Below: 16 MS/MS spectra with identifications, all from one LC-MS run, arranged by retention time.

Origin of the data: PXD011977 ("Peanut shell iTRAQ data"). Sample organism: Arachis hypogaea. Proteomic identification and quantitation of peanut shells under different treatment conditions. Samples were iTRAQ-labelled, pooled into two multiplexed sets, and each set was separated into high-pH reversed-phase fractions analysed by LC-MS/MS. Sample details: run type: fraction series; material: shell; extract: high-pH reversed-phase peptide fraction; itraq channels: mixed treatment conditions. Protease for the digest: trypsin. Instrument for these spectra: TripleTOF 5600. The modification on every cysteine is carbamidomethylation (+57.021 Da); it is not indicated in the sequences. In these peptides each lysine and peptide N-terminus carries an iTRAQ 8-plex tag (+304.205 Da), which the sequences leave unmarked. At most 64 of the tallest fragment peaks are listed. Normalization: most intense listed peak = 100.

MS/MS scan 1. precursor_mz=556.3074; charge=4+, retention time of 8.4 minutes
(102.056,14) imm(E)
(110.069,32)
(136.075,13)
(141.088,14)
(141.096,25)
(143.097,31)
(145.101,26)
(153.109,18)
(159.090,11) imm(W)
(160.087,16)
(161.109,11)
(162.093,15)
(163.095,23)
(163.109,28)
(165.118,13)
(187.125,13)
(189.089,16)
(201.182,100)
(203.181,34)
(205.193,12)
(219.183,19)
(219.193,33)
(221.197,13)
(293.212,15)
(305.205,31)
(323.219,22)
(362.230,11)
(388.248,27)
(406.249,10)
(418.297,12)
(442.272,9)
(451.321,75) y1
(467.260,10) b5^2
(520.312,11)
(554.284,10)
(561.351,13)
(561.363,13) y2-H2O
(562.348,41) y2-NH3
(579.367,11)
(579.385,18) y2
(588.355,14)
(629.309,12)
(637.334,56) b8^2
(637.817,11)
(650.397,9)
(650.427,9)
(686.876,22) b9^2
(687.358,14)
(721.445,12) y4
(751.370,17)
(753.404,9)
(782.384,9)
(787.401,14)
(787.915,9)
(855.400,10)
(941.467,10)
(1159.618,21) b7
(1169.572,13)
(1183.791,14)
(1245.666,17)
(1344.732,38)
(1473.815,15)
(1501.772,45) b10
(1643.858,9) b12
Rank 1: TWQGRPENVEAAQK 99%
Residues whose order the peaks leave open: T1-R5, P6-E7

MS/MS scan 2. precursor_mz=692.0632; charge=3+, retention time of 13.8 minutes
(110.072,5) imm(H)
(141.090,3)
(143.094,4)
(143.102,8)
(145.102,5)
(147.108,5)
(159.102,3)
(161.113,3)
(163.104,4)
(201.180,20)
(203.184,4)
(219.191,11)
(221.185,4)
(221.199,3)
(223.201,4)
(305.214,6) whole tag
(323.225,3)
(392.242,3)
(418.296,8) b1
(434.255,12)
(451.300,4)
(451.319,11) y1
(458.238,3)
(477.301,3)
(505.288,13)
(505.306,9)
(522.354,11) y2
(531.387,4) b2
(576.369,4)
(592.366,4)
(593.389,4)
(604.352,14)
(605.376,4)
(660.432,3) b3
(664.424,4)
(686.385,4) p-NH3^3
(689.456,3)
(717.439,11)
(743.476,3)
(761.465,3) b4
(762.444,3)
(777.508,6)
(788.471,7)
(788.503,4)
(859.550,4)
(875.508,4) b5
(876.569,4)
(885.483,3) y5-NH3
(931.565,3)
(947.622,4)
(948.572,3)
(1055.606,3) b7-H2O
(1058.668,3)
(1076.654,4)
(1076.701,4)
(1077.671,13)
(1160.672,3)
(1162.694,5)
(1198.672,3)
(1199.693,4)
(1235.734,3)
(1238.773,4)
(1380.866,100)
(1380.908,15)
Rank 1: LLETNPTVENHAK 90%
Residues whose order the peaks leave open: P6-H11
Likely also present: EAVIAAAK, charge 2, m/z 690.94; its peaks: b2 505.288, y3 593.389, y4 664.424, b4 717.439, y5 777.508, y7 947.622

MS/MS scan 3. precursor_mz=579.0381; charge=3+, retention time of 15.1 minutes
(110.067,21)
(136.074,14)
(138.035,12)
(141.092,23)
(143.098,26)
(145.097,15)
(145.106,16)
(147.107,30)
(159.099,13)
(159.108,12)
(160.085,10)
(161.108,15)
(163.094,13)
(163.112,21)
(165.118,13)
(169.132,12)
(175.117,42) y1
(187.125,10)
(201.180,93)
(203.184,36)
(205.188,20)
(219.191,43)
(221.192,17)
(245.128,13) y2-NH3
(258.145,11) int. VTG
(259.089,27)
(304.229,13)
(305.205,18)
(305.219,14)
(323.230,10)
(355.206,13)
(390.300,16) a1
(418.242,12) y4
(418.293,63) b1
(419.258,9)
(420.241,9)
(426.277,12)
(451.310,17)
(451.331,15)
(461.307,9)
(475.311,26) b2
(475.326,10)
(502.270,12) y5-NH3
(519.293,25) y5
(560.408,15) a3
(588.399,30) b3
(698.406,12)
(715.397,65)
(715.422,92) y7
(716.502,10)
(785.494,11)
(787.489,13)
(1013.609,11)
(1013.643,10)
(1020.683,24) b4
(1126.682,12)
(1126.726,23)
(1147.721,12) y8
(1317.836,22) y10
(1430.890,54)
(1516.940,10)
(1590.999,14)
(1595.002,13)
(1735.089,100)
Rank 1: LGLKPVTGVSR 99%
Residues whose order the peaks leave open: P5-V6, G8-S10

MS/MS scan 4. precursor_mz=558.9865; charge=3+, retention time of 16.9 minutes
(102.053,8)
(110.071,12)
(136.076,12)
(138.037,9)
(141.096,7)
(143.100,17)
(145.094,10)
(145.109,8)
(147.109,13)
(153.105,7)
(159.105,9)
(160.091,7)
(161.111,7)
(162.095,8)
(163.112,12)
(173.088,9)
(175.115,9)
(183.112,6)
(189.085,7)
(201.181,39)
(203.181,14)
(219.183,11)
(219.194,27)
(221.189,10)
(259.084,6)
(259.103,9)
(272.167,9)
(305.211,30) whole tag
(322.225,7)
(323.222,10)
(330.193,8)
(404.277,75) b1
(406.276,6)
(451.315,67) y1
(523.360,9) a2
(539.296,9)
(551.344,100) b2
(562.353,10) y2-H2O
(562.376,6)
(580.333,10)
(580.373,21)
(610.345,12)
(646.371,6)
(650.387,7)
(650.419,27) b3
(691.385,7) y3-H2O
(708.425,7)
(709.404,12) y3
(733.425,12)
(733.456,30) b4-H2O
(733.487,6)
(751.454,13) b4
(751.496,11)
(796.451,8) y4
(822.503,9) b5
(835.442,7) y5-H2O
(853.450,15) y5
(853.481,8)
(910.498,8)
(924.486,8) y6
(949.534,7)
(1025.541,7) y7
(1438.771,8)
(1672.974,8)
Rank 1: VFVTAGSEEK 99%
Residues whose order the peaks leave open: none

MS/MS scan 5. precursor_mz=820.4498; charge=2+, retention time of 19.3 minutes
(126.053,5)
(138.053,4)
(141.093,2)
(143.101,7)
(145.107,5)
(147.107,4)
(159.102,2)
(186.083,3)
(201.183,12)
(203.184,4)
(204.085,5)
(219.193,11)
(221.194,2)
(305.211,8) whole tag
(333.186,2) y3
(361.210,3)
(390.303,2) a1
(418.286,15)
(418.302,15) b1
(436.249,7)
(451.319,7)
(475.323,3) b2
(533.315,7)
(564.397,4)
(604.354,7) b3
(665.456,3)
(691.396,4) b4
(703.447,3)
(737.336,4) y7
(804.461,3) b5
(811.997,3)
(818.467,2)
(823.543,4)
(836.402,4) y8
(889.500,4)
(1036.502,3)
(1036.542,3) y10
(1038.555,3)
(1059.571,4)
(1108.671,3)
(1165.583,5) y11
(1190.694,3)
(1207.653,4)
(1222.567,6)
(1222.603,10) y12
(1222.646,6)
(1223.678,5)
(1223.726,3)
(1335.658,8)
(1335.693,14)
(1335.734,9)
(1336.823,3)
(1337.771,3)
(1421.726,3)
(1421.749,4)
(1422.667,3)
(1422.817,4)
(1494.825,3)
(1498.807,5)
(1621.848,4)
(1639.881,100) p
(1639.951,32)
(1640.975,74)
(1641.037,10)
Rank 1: LGESLVSTSEGTR 90%
Residues whose order the peaks leave open: S7-E10, G11-R13

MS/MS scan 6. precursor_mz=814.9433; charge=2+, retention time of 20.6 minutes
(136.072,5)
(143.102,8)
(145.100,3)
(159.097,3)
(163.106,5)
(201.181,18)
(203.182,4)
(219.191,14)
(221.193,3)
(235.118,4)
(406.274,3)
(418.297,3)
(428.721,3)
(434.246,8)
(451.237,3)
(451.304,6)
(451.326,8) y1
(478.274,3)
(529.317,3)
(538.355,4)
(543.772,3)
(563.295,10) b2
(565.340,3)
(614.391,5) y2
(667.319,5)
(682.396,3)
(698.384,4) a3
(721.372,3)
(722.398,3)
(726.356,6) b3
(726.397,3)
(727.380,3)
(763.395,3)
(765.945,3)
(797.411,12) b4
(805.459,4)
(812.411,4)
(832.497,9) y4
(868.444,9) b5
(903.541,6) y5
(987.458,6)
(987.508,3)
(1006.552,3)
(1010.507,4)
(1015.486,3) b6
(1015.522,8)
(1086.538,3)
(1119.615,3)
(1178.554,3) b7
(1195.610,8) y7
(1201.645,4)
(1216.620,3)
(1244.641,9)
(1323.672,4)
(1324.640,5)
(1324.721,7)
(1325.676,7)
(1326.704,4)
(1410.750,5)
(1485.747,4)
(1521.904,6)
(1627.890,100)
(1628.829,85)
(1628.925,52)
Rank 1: EEYAAFYK 90%
Residues whose order the peaks leave open: none

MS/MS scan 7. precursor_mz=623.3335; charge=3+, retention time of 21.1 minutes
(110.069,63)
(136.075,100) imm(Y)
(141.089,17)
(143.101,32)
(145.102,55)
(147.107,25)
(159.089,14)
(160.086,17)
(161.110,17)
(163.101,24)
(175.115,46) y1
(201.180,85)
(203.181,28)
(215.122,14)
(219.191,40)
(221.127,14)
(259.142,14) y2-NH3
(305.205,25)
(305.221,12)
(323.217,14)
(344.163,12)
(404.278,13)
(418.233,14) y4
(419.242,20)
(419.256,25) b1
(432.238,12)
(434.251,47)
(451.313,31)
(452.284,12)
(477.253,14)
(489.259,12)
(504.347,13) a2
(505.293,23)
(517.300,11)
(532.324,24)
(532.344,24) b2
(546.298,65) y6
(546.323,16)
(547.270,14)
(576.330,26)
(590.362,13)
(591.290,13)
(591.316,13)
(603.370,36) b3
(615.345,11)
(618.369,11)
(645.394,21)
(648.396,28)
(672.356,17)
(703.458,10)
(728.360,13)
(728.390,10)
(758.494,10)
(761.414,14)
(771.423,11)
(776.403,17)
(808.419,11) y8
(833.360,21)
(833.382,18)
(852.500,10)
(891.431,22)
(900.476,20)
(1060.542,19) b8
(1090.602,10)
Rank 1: NLAVDGEGYVGAAATR 90%
Residues whose order the peaks leave open: V4-G8, Y9-V10, G11-A12, A13-T15

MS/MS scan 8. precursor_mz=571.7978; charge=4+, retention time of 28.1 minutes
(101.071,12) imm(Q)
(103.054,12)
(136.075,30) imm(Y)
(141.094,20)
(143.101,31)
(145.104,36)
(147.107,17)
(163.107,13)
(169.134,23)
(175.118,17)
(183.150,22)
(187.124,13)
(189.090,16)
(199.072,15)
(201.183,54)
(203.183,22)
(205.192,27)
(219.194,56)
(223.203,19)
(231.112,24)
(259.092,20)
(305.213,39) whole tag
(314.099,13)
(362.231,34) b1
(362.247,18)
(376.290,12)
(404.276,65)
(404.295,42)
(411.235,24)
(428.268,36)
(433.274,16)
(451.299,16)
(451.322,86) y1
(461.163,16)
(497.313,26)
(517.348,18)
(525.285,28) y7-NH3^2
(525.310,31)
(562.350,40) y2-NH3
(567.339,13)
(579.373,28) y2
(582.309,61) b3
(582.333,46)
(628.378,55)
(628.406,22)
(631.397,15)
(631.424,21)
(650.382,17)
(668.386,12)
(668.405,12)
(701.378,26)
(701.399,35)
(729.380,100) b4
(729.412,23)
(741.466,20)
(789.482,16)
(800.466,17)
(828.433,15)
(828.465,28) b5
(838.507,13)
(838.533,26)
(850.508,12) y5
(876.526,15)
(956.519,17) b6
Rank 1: GYGFVQFDSEEAAQK 99%
Protein's organism: Arachis hypogaea
Residues whose order the peaks leave open: Y2-G3, F7-E10, E11-A13

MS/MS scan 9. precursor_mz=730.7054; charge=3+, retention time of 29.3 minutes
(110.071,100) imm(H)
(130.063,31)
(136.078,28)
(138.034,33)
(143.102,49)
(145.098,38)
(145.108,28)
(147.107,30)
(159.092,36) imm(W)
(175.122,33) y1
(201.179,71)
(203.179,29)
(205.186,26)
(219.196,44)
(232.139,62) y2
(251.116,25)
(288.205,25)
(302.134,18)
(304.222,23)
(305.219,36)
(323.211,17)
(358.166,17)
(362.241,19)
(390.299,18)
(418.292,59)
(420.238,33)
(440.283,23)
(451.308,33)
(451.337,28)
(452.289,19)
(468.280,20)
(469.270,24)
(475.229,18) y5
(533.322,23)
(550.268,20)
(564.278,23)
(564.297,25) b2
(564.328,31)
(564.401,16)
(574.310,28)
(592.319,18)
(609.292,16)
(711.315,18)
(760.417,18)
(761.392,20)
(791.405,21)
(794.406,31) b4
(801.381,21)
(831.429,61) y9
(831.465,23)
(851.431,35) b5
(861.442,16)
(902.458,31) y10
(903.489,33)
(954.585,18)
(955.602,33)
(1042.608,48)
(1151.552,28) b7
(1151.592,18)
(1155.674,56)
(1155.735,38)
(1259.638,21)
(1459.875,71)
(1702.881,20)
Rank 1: MQMVGWNHAASVVAGDGR 90%
Residues whose order the peaks leave open: M1-Q2, M3-V4, W6-N7, A10-V13, A14-D16

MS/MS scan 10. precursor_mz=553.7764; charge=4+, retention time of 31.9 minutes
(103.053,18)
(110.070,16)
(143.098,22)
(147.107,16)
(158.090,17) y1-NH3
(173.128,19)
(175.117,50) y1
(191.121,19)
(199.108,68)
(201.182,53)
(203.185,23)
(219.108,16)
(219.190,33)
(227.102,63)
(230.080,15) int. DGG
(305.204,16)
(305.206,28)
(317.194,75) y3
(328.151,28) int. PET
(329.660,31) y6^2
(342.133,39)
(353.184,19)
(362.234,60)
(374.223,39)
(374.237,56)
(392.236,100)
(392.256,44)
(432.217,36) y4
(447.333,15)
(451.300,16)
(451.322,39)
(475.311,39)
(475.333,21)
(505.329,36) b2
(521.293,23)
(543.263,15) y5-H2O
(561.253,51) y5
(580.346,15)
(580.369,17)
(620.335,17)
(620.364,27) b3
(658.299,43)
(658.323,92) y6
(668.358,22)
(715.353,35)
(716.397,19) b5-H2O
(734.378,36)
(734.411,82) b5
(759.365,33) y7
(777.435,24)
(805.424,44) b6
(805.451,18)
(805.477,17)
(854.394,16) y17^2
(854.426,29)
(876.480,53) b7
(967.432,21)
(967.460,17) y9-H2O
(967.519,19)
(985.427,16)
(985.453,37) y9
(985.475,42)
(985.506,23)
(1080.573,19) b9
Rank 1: SIDGGAAFGFPETPEDAAR 99%
Residues whose order the peaks leave open: S1-I2, F8-G9, P11-E12

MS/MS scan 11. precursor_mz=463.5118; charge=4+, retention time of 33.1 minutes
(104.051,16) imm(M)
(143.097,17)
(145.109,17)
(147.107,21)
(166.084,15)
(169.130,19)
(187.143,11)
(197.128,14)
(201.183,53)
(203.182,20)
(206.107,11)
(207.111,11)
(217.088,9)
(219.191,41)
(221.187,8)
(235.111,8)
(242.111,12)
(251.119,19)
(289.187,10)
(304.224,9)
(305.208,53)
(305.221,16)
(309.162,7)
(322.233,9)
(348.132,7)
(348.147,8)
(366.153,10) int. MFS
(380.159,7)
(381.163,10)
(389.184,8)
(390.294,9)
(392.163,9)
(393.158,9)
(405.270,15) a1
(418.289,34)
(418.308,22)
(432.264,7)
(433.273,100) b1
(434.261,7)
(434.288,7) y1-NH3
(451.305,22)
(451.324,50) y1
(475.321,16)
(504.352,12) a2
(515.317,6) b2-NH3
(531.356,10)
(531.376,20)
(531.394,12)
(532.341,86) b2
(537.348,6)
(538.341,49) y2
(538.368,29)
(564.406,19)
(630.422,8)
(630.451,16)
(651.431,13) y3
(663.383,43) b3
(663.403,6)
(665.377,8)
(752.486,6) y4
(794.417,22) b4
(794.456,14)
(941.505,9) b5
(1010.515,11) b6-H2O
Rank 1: QVMMFSATLSK 99%
Residues whose order the peaks leave open: S6-A7

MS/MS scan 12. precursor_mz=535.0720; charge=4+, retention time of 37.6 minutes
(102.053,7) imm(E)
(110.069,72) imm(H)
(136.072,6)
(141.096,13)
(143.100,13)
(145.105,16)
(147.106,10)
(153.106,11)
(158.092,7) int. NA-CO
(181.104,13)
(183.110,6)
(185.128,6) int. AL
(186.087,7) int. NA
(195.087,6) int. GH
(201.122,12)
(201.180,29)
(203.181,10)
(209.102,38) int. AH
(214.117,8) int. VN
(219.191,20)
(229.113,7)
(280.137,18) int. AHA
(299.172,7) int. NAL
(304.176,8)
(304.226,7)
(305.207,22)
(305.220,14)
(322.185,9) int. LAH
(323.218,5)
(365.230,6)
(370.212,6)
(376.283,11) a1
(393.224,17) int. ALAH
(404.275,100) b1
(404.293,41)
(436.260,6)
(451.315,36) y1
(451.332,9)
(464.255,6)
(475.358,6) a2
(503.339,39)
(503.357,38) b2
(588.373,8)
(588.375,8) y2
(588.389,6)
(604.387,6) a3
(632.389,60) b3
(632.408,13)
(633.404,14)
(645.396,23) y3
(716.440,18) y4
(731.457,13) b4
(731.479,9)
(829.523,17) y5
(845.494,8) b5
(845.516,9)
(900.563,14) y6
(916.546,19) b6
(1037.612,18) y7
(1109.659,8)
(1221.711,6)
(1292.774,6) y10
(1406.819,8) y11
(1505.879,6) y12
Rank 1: VVEVNALAHALAGHK 99%
Residues whose order the peaks leave open: L7-A8

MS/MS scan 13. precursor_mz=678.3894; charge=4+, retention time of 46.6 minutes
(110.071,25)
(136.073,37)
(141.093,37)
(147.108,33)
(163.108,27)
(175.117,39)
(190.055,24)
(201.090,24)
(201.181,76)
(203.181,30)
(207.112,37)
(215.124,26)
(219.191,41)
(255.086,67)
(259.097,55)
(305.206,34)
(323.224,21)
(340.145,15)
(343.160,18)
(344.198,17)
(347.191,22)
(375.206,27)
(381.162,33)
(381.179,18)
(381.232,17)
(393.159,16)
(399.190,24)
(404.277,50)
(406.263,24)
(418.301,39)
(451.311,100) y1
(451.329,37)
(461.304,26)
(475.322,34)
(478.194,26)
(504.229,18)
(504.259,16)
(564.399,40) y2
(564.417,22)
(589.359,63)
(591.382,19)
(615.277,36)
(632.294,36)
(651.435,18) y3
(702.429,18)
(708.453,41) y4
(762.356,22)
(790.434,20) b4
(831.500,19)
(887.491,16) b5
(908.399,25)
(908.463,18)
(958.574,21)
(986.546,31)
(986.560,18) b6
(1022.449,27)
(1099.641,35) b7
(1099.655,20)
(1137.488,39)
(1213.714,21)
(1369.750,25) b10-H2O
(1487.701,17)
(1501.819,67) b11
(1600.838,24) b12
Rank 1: REEAPVINSSNVFAALGSLK 99%
Residues whose order the peaks leave open: R1-A4, N8-N11, F13-L16

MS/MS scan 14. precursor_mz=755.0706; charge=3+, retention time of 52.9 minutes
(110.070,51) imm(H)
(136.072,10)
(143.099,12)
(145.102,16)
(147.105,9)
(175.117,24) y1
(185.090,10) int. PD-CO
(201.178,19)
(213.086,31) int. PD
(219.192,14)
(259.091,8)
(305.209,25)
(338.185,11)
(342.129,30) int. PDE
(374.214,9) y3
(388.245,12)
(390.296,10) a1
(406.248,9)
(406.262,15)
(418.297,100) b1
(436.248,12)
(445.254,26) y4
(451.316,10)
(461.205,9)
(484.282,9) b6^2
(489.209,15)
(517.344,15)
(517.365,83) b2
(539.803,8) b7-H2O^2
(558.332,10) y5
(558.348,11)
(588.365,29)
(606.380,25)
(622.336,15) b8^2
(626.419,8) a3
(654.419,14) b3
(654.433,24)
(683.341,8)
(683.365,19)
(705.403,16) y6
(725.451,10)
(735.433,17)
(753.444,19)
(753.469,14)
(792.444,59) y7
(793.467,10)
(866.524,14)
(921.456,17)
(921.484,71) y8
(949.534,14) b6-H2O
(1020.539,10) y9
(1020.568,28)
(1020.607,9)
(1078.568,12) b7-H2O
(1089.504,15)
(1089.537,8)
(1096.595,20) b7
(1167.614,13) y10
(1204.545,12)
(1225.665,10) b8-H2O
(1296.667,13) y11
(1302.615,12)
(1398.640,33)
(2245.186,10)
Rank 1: IVHTPDEFVESFLAAQR 99%
Protein's organism: Arachis hypogaea
Residues whose order the peaks leave open: T4-D6, A15-Q16
Likely also present: TISFIPPDGSFDLMTYR, charge 3, m/z 755.40; its peaks: y2 338.185, b3 606.380, b4 753.444, b5 866.524, y9 1089.504, y12 1398.640

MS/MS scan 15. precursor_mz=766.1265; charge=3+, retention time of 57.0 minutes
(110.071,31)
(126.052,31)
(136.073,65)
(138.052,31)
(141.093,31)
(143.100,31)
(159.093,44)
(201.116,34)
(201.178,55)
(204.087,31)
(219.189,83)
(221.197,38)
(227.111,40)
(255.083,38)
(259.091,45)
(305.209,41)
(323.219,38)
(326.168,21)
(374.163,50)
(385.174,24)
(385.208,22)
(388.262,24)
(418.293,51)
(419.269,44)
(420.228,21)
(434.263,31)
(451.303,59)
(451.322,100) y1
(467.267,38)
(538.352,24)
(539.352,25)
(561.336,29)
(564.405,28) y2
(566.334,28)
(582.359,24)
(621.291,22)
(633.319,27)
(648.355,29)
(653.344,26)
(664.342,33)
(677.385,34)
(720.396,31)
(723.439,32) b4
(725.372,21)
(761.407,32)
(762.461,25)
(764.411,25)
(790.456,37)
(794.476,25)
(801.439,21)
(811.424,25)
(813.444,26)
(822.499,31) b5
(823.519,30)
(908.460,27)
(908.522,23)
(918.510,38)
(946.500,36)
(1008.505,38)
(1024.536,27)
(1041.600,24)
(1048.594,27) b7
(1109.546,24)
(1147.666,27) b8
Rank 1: SALFVPEVPFEVLIK 90%
Residues whose order the peaks leave open: S1-F4, P6-E7, P9-L13

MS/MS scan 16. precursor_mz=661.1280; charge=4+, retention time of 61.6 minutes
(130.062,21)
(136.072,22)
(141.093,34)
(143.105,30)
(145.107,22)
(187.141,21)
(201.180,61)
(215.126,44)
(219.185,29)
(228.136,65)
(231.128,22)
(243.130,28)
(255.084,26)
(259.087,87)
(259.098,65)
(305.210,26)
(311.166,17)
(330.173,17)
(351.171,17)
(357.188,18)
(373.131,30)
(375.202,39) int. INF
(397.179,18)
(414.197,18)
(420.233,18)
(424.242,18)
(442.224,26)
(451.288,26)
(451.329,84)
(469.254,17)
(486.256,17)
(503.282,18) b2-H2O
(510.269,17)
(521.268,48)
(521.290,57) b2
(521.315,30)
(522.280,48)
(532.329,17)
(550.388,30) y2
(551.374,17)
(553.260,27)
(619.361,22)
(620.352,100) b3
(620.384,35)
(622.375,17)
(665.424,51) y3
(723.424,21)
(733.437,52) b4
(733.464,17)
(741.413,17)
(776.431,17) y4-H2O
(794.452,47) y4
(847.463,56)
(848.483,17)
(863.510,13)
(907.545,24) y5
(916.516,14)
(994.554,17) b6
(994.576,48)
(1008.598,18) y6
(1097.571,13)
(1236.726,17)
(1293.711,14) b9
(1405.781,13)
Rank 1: TDVINFLEGLNLTLEDVK 99%
Residues whose order the peaks leave open: T1-D2, N5-F6, L7-G9, L10-L12, V17-K18